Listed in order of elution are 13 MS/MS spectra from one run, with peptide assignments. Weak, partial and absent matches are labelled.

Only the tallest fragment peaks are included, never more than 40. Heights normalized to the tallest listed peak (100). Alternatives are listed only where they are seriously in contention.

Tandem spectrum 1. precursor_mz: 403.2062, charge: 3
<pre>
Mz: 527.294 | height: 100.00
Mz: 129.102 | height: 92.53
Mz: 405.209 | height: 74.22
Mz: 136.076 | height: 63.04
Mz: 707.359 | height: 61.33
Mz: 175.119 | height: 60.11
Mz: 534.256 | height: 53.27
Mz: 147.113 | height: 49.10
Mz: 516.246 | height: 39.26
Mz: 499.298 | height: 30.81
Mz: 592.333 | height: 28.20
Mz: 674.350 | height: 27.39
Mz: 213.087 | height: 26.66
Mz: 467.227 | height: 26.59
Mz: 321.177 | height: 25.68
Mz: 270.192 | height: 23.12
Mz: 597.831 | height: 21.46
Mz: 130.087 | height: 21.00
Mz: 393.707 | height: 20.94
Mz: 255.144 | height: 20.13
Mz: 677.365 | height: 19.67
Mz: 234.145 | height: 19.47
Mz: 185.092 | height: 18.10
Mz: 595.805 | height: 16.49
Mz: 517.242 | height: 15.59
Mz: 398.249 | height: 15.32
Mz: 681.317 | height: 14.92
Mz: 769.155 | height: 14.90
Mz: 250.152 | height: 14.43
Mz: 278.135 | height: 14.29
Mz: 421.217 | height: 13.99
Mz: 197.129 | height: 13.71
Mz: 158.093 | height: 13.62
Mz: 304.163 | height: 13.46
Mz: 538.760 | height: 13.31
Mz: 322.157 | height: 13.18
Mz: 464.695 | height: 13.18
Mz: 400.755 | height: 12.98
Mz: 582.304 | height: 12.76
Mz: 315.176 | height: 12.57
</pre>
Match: LRQEFETER
Confidence: firm
Error: -2.1 ppm
Explained intensity: 44%
Cleavages seen: 7 of 8
Protein's organism: Mus musculus
Residues the ladder does not order: L1-R2
Assigned peaks: 527.294 = b4; 405.209 = y3; 175.119 = y1; 534.256 = y4; 516.246 = y4-H2O; 499.298 = a4; 674.350 = b5; 270.192 = b2; 255.144 = b4-H2O++; 517.242 = b8++; 398.249 = b3; 681.317 = y5; 158.093 = y1-NH3; 304.163 = y2; 538.760 = y8-H2O++

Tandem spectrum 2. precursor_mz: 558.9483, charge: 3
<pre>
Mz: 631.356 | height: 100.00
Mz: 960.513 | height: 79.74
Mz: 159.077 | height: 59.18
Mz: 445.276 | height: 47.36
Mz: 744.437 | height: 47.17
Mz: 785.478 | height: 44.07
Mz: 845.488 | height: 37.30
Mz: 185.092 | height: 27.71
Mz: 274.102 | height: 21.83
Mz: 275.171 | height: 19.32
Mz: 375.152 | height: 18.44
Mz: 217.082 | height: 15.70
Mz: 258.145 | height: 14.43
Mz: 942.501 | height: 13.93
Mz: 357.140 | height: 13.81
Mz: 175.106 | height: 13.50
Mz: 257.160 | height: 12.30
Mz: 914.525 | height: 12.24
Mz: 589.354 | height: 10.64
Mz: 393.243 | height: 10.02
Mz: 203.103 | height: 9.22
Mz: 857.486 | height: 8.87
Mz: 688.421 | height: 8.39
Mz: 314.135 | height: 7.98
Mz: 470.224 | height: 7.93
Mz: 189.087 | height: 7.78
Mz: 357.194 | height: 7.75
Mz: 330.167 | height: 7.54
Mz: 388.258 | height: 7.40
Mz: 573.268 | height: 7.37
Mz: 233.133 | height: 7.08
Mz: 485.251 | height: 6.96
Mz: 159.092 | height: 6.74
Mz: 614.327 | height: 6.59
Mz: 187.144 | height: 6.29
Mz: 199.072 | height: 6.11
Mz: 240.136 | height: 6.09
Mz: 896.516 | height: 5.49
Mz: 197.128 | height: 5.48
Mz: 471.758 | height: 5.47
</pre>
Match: LSEQDAGETITQQVR
Confidence: good
Error: +0.6 ppm
Explained intensity: 28%
Cleavages seen: 4 of 14
Protein's organism: Mus musculus
Residues the ladder does not order: L1-E3, Q4-E8, T11-R15
Assigned peaks: 631.356 = y5; 744.437 = y6; 845.488 = y7; 257.160 = y2-NH3; 330.167 = b3; 614.327 = y5-NH3
Apparently also in the isolation window: TTEPVSELLK/2 at m/z 558.81, with 203.103 = b2; 589.354 = y5; 688.421 = y6; 785.478 = y7; 914.525 = y8

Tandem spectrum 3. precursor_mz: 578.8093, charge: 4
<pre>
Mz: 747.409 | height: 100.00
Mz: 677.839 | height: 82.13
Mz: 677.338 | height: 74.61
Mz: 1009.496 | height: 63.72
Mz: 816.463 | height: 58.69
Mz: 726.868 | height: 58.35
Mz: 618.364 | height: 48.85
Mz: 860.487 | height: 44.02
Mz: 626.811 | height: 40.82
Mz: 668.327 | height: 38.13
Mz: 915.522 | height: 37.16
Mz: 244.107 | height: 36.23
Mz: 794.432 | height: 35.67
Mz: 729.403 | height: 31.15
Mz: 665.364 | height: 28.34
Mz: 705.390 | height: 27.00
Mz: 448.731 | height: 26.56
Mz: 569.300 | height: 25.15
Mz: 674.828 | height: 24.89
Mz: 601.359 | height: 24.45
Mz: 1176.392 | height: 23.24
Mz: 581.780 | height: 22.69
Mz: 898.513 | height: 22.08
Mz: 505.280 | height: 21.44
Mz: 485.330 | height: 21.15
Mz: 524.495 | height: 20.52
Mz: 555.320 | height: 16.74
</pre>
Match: KFGATLEIVTDKSQEGSQFVK
Confidence: good
Error: +0.9 ppm
Explained intensity: 62%
Cleavages seen: 9 of 20
Protein's organism: Mus musculus
Residues the ladder does not order: K1-T5, S13-E15, G16-K21
Assigned peaks: 747.409 = b7; 677.839 = y12++ iso1; 677.338 = y12++; 1009.496 = y9; 726.868 = y13++; 618.364 = b6; 860.487 = b8; 626.811 = y11++; 668.327 = y12-H2O++; 729.403 = b7-H2O; 665.364 = y6; 569.300 = y10++; 505.280 = b5

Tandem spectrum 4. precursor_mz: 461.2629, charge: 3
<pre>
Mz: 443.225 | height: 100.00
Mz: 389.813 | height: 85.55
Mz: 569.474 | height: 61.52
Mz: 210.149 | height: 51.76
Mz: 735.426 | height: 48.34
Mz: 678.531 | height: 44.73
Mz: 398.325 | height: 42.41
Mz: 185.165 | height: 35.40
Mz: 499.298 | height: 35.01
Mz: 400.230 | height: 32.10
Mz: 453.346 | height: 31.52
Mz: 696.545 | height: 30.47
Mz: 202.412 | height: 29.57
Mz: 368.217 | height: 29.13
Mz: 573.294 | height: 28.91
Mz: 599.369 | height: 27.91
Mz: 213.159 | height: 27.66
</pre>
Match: LVFTWHVVPQR
Confidence: good
Error: +0.2 ppm
Explained intensity: 28%
Cleavages seen: 4 of 10
Protein's organism: Mus musculus
Residues the ladder does not order: L1-V2, F3-W5, H6-V7, P9-R11
Assigned peaks: 735.426 = y6; 185.165 = a2; 499.298 = y4; 400.230 = y3; 368.217 = y6++; 213.159 = b2

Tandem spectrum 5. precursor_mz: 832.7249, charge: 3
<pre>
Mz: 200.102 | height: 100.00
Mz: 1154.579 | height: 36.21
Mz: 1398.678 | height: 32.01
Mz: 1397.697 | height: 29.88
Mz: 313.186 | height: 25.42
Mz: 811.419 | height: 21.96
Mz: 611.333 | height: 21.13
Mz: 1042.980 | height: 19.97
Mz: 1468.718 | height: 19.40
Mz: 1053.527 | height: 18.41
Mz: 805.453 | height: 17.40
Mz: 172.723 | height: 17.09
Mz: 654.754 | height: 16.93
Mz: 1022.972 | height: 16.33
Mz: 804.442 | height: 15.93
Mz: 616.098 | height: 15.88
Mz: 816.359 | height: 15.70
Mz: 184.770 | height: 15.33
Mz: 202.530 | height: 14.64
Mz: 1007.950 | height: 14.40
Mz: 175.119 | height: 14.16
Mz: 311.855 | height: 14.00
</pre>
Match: AQLVAGDDEEAGWTELAEHEVAR
Confidence: good
Error: -1.4 ppm
Explained intensity: 60%
Cleavages seen: 10 of 22
Protein's organism: Mus musculus
Residues the ladder does not order: A1-Q2, A5-E10, G12-W13, E15-L16, A17-E18, H19-A22
Assigned peaks: 200.102 = b2; 1154.579 = y10; 1397.697 = y12; 313.186 = b3; 811.419 = y7; 611.333 = y5; 1042.980 = y19++; 1468.718 = y13; 1053.527 = y9; 175.119 = y1

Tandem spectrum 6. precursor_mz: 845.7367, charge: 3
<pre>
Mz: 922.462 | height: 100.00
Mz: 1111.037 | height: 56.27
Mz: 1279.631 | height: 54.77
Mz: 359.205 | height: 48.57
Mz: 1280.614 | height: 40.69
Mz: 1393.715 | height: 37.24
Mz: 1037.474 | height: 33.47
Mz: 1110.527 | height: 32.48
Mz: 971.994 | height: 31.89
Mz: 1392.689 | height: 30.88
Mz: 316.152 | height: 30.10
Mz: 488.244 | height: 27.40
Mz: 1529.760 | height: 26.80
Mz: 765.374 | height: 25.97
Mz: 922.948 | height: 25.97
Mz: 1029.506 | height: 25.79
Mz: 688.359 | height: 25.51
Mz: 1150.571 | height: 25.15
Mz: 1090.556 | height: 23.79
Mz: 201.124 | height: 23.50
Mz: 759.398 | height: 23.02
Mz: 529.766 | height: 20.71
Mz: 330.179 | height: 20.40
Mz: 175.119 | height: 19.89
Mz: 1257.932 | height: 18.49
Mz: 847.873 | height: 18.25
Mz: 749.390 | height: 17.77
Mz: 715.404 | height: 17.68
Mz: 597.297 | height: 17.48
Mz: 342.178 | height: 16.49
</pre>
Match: SDIYDVGAGQHLELDYASLEPSR
Confidence: firm
Error: -1.7 ppm
Explained intensity: 66%
Cleavages seen: 12 of 22
Protein's organism: Mus musculus
Residues the ladder does not order: S1-I3, Y4-Q10, S18-L19, P21-S22
Assigned peaks: 922.462 = y8; 1111.037 = y20++ iso1; 1279.631 = y11; 359.205 = y3; 1037.474 = y9; 1110.527 = y20++; 1392.689 = y12; 316.152 = b3; 488.244 = y4; 1529.760 = y13; 765.374 = y13++; 688.359 = y6; 1150.571 = y10; 201.124 = SL internal; 759.398 = y7; 175.119 = y1; 342.178 = y3-NH3

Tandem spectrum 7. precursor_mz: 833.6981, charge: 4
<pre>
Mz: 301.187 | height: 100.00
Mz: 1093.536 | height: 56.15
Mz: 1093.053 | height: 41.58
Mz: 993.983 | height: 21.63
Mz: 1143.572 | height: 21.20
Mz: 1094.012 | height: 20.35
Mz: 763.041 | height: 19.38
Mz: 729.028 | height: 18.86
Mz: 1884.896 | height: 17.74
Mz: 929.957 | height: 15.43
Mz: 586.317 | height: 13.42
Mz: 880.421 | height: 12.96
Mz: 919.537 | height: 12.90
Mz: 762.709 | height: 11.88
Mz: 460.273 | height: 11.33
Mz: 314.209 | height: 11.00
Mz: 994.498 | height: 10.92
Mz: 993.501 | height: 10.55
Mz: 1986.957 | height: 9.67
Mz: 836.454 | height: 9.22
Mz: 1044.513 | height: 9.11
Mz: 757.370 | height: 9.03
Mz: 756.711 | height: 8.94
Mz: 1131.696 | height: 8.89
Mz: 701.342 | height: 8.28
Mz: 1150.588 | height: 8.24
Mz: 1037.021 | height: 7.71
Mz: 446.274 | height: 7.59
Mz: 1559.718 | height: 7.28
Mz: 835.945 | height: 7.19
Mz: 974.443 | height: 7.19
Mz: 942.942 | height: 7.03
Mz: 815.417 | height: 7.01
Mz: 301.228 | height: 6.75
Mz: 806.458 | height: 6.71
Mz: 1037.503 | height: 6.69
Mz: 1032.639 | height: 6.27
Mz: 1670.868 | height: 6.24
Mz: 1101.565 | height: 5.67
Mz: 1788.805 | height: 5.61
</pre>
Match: LHKEIGQLIVQSAEDPEKSDSQVIQDIALK
Confidence: tentative
Assigned peaks: 919.537 = b8; 460.273 = b8++; 314.209 = y3-NH3; 993.501 = y18++; 836.454 = y15++ iso1; 1131.696 = b10; 1150.588 = y21++; 1037.021 = y19++; 835.945 = y15++; 806.458 = b7; 1032.639 = b9; 1670.868 = y15

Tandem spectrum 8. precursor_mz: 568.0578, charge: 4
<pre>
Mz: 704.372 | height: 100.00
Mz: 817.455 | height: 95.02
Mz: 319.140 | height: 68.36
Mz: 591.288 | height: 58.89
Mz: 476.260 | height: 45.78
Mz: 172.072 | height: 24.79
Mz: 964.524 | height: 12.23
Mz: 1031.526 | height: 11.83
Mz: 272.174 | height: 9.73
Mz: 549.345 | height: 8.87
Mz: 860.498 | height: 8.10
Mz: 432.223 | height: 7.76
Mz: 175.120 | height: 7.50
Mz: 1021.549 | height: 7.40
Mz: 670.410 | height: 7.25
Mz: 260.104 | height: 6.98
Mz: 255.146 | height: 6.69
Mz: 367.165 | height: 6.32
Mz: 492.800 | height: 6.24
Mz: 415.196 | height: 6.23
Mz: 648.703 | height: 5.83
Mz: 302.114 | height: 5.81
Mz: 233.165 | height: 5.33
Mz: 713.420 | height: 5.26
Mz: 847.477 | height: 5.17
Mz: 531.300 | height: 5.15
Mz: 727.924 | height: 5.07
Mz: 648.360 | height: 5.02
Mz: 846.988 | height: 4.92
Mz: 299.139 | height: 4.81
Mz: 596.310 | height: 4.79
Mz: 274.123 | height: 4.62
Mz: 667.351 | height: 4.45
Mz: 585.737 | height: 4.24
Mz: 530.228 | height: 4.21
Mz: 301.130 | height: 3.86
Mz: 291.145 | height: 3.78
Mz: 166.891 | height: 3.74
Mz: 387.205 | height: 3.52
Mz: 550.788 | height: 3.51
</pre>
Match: YYHLTHDELIGLLLQRER
Confidence: good
Error: +0.3 ppm
Explained intensity: 10%
Cleavages seen: 9 of 17
Protein's organism: Mus musculus
Residues the ladder does not order: H3-L4, G11-E17
Assigned peaks: 549.345 = y9++; 175.120 = y1; 670.410 = y11++; 492.800 = y8++; 531.300 = y13+++; 727.924 = y12++; 648.360 = y16+++; 846.988 = y14++; 299.139 = a2; 530.228 = b8++

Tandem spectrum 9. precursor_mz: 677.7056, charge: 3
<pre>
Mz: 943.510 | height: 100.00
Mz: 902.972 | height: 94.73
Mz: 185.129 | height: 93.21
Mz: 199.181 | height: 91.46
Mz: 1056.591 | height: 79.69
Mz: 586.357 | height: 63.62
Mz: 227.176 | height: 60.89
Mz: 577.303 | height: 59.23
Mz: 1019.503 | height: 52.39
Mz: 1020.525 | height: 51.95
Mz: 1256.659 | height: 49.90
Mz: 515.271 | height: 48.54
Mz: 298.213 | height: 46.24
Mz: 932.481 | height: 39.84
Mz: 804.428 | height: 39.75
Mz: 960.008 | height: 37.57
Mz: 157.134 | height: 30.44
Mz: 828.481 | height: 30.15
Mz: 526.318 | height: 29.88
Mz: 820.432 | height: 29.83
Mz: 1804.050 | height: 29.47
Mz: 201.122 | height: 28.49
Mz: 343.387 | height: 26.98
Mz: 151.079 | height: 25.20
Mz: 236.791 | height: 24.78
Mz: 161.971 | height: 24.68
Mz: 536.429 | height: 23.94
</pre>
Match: LLADLLHHVSQNITAETR
Confidence: good
Error: +2.0 ppm
Explained intensity: 39%
Cleavages seen: 7 of 17
Protein's organism: Mus musculus
Residues the ladder does not order: D4-L5, L6-V9, N12-I13, T14-R18
Assigned peaks: 902.972 = y16++; 199.181 = a2; 227.176 = b2; 577.303 = y5; 1019.503 = y9; 298.213 = b3; 932.481 = y8; 804.428 = y7; 526.318 = b5
Apparently also in the isolation window: IAILDIEPQTLK/2 at m/z 677.40, with 185.129 = b2; 586.357 = y5; 828.481 = y7; 943.510 = y8; 1056.591 = y9

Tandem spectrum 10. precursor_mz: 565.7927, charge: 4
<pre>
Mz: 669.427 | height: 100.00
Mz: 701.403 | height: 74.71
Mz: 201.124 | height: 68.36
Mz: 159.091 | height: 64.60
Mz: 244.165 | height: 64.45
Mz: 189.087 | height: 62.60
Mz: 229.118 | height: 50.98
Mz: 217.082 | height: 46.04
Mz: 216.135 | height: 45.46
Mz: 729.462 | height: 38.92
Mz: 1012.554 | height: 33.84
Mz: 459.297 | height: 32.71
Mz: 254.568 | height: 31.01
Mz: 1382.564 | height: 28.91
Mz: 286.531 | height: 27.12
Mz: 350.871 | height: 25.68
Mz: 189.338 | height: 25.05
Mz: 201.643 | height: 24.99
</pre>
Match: SEDINKFDWLDLDPLSKPK
Confidence: good
Error: -0.3 ppm
Explained intensity: 67%
Cleavages seen: 5 of 18
Protein's organism: Mus musculus
Residues the ladder does not order: S1-E2, D3-L10, D11-D13, P14-L15, S16-K17, P18-K19
Assigned peaks: 669.427 = y6; 201.124 = LS internal; 159.091 = imm W; 244.165 = y2; 189.087 = a2; 229.118 = DI internal; 217.082 = b2; 216.135 = SK internal; 1012.554 = y9; 459.297 = y4

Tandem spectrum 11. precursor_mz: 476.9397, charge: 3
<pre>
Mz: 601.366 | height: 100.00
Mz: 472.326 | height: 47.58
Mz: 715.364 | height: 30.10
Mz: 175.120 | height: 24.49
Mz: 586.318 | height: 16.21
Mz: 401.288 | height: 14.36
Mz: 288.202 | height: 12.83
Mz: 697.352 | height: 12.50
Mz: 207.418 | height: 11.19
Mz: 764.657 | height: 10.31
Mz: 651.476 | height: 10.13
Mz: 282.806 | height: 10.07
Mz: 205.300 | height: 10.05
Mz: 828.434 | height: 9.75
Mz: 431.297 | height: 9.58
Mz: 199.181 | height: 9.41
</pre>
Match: KTLQDEIEAILR
Confidence: firm
Error: -0.8 ppm
Explained intensity: 79%
Cleavages seen: 7 of 11
Protein's organism: Mus musculus
Residues the ladder does not order: K1-D5
Assigned peaks: 601.366 = y5; 472.326 = y4; 715.364 = b6; 175.120 = y1; 586.318 = b5; 401.288 = y3; 288.202 = y2; 697.352 = b6-H2O; 828.434 = b7

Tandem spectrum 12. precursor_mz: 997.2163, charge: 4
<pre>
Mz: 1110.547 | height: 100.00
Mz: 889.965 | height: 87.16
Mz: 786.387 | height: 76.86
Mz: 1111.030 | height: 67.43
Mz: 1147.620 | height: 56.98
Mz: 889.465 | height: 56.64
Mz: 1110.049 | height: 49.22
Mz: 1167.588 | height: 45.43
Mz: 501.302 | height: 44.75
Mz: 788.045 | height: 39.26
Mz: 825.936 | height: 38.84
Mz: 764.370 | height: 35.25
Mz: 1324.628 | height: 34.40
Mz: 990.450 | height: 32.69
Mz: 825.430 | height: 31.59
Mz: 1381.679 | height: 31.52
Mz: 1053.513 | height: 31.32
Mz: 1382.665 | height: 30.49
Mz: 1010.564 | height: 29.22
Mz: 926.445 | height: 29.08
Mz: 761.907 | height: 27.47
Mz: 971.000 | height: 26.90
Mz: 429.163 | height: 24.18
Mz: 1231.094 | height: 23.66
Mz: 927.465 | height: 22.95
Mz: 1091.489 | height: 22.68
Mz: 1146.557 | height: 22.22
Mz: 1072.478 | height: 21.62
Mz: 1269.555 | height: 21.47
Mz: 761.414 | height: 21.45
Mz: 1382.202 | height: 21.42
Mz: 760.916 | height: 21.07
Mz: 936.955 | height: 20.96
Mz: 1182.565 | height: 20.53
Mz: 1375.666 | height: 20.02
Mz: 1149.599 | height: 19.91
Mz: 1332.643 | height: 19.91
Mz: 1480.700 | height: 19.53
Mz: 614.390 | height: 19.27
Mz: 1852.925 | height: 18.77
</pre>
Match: ERPEISPPSDFEHTIHVGFDAVTGEFTGM[Oxidation]PEQWAR
Confidence: tentative
Assigned peaks: 786.387 = y6; 788.045 = b21+++; 764.370 = b20+++; 990.450 = y8; 926.445 = y8-CH4SO; 1231.094 = b22++; 1091.489 = y9; 936.955 = b16++; 1182.565 = y21++

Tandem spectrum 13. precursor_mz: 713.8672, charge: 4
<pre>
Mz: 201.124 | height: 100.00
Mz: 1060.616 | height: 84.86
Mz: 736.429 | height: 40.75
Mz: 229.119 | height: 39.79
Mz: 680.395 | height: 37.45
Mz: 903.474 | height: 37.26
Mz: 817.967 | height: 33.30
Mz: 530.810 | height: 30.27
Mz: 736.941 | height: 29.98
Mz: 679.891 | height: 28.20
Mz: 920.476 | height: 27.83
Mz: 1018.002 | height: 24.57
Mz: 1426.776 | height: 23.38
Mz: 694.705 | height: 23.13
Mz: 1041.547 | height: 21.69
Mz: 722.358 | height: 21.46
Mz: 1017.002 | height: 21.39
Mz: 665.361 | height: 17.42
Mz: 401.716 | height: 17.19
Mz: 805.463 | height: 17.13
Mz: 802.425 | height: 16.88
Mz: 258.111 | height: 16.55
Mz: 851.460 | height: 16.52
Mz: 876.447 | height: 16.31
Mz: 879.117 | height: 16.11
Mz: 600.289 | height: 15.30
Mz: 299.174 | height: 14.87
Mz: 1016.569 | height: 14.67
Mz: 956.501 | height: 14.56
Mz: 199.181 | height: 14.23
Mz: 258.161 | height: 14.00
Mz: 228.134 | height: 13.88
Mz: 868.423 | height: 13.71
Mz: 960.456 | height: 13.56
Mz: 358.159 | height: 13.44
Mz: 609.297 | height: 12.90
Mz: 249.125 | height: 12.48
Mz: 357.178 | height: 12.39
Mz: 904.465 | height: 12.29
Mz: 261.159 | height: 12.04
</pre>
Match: DIWVQEPESKDVPALEITHTFLER
Confidence: good
Error: +0.2 ppm
Explained intensity: 33%
Cleavages seen: 7 of 23
Protein's organism: Mus musculus
Residues the ladder does not order: D1-I2, W3-E6, E8-V12, P13-I17, T20-R24
Assigned peaks: 201.124 = a2; 229.119 = b2; 903.474 = y7; 1426.776 = y12; 694.705 = y18+++; 1041.547 = y18++; 665.361 = y5; 401.716 = y6++; 802.425 = y6; 868.423 = b7; 357.178 = VQE internal

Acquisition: Derived from Mus musculus. The digesting enzyme was trypsin. Mass spectrometer: Orbitrap Exploris 480. Fragmentation method: HCD.